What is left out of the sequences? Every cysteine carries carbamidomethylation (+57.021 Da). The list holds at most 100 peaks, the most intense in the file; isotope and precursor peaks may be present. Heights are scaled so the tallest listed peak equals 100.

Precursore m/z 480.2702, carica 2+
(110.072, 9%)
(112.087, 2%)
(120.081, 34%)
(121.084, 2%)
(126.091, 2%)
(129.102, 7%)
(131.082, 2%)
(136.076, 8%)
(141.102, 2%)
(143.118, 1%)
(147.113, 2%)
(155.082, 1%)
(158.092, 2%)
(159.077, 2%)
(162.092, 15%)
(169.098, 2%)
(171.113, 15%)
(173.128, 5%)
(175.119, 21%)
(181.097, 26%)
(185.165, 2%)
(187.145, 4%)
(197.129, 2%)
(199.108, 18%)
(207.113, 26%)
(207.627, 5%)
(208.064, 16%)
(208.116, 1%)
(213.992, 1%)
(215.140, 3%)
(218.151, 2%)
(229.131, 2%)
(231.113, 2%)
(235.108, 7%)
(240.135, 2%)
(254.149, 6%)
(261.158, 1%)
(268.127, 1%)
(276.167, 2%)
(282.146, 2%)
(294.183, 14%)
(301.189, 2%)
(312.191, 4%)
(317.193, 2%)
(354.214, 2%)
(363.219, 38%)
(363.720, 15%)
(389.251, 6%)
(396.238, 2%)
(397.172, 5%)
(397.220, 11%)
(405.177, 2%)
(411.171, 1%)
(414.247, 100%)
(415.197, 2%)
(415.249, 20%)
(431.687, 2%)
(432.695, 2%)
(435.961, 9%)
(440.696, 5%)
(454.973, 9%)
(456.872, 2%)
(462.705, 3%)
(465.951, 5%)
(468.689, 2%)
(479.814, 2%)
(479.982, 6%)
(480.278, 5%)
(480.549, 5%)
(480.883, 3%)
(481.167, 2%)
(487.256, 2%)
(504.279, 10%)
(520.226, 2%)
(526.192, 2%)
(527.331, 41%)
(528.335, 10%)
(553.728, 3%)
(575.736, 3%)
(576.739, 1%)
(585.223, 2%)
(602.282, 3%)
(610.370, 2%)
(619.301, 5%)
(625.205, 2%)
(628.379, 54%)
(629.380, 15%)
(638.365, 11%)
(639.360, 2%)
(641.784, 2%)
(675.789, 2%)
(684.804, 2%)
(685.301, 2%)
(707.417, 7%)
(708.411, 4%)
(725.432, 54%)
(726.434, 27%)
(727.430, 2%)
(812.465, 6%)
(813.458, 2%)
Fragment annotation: 175.12 is y1 +R | 317.19 is y3 +AA | 414.25 is y4 +P | 207.63 is y4++ | 527.33 is y5 +L | 628.38 is y6 +T | 725.43 is y7 +P | 363.22 is y7++ | 812.47 is y8 +S | 235.11 is b2 +FS | 158.09 is y1-NH3 | 229.13 is y2-NH3 | 396.24 is y4-H2O | 397.22 is y4-NH3 | 610.37 is y6-H2O | 707.42 is y7-H2O | 708.41 is y7-NH3 | 354.21 is y7-H2O++ | 415.20 is b4-H2O | 207.11 is a2 | 141.10 is int(PA-CO) | 169.10 is int(PA) | 171.11 is int(PT-CO) | 181.10 is int(PT-H2O) | 187.15 is int(TL-CO) | 197.13 is int(TL-H2O) | 199.11 is int(PT) | 215.14 is int(TL) | 240.14 is int(PAA) | 294.18 is int(PTL-H2O) | 312.19 is int(PTL) | 112.09 is immonium R-NH3 | 120.08 is immonium F | 121.08 is immonium F isotope | 208.12 is a2 isotope | 363.72 is y7++ isotope | 415.25 is y4 isotope | 528.34 is y5 isotope | 629.38 is y6 isotope | 726.43 is y7 isotope
Rank 1: FSPTLPAAR - near certain
Modifications: none | Formula: C44H70N12O12 | Monoisotopic mass: 958.5236 Da | Precursor mass error: +2.3 ppm | Matched intensity: 73% | Cleavages seen: 7 of 8 | Residues whose order the peaks leave open: none

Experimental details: The sample comes from Homo sapiens. Note that fragmentation was by HCD.